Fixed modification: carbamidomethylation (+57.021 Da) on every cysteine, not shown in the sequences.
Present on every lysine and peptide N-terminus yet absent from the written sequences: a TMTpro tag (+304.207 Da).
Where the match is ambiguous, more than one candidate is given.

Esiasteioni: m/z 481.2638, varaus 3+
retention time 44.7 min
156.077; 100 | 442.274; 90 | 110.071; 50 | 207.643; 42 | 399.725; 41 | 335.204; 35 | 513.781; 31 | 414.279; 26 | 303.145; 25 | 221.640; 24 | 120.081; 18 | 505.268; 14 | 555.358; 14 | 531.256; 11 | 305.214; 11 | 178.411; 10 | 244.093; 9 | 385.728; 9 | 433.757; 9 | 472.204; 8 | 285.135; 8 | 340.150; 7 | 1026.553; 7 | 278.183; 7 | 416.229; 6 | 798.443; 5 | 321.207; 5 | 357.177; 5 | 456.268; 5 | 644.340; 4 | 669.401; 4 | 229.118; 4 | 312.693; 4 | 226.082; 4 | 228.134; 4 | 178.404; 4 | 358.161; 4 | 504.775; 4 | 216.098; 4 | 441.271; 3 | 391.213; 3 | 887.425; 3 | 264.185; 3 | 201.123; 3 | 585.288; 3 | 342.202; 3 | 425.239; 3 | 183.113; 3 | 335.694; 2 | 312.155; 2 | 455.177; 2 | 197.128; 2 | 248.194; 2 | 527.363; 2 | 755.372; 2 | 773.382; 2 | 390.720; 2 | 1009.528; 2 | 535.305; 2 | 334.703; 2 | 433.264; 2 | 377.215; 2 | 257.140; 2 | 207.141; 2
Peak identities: 156.077 y1 +H, 303.145 y2 +F, 416.229 y3 +L, 531.256 y4 +D, 644.340 y5 +I, 773.382 y6 +E, 887.425 y7 +N, 442.274 b1 +H, 221.640 b1(2+), 555.358 b2 +L, 278.183 b2(2+), 669.401 b3 +N, 335.204 b3(2+), 798.443 b4 +E, 399.725 b4(2+), 456.268 b5(2+) +I, 1026.553 b6 +D, 513.781 b6(2+), 285.135 y2-18, 755.372 y6-18, 390.720 b4-18(2+), 391.213 b4-17(2+), 1009.528 b6-17, 504.775 b6-18(2+), 505.268 b6-17(2+), 414.279 a1, 527.363 a2, 201.123 int. ID-28, 216.098 int. NE-28, 226.082 int. NE-18, 228.134 int. LN, 229.118 int. ID, 244.093 int. NE, 340.150 int. EID-18, 342.202 int. IDL, 357.177 int. LNE, 358.161 int. EID, 472.204 int. NEID, 110.071 imm H, 120.081 imm F, 305.214 whole tag
Top hit: HLNEIDLFH (99%)
PTMs: only the fixed ones; Chemical formula: C60[13C]7H101N15[15N]2O18; Precursor mass error: +0.7 ppm; Intensity explained: 84%; Protein match: Prostaglandin E synthase 3 (PTGES3, Q15185); Position in protein: 49-57; Species: Homo sapiens; Precursor neutral mass: 1440.770 Da; Specificity: one end was not made by the enzyme; Order not fixed by the main ion series: none

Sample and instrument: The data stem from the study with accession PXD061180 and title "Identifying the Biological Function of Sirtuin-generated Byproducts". The sample was prepared from Homo sapiens. The sample: strain: HCT116; material: cell lysate; extract: soluble fraction after 48-58 °C heat gradient; multiplexed treatments: water control, O-acetyl-ADP-ribose, ADP-ribose, nicotinamide, NAD, AMP (1 mM each). Digestion protease: trypsin. Instrument used: Orbitrap Fusion Lumos. Fragmentation used: HCD.